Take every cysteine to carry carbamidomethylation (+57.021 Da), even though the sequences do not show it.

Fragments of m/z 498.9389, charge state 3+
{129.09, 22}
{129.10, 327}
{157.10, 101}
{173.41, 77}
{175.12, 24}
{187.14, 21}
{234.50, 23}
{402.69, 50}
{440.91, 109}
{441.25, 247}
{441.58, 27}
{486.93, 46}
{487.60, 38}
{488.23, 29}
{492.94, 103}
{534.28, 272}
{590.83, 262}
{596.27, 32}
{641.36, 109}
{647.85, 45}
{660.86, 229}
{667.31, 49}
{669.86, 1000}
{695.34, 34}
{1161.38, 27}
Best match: GVGTLADTPRPGTPR
How sure: 90%
Modifications: none
Theoretical neutral mass: 1493.7950 Da
Organism: Ferrimicrobium acidiphilum
Peptide ends: one end was not made by the enzyme
Assignments: 129.10 is a2, 157.10 is b2, 175.12 is y1, 441.25 is y8 2+, 492.94 is parent-H2O 3+, 534.28 is y10 2+, 590.83 is y11 2+, 641.36 is y12 2+, 660.86 is b14 2+, 669.86 is y13 2+

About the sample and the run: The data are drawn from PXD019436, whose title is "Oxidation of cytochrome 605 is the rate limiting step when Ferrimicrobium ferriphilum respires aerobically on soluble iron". Source organism: Ferrimicrobium acidiphilum DSM 19497. Sample details: strain: DSM 19497; material: cells. Digestion of the proteins employed trypsin. The measurements used Orbitrap Fusion as the mass spectrometer and HCD for fragmentation.